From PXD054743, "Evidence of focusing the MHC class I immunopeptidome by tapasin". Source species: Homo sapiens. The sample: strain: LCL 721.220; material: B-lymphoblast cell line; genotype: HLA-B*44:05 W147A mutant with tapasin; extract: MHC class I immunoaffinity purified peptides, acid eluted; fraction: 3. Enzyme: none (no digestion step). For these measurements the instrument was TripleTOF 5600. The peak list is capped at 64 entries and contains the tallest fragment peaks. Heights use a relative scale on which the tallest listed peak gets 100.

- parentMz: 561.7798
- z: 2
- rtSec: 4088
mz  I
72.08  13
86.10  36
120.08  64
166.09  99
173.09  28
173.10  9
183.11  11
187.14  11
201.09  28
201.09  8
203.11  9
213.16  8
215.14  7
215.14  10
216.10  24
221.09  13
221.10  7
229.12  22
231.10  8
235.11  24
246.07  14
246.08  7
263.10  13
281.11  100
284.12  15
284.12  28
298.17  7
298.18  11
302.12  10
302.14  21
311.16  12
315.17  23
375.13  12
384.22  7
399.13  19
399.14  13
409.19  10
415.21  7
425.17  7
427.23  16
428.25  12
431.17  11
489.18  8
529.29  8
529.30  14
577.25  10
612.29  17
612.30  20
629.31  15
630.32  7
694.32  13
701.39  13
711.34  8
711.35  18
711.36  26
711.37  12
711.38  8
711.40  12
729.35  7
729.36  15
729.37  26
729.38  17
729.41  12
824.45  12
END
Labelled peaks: y1 +F = 166.09, y2 +D = 281.11, b2 +AE = 201.09, b3 +T = 302.14, b4 +L = 415.21, b6 +TN = 630.32, b7 +V = 729.38, y2-H2O = 263.10, b3-H2O = 284.12, b6-H2O = 612.30, b7-H2O = 711.37, b8-H2O = 824.45, a2 = 173.09, a7 = 701.39, internal-TL-CO = 187.14, internal-VL = 213.16, internal-TL = 215.14, internal-TN = 216.10, internal-LD = 229.12, internal-ET = 231.10, internal-TNV = 315.17, internal-LTNV = 428.25, imm L/I = 86.10, imm F = 120.08
Peptide call: AETLTNVLDF, 0.90
PTMs: none; Precursor mass error: -13.7 ppm; Matched intensity: 56%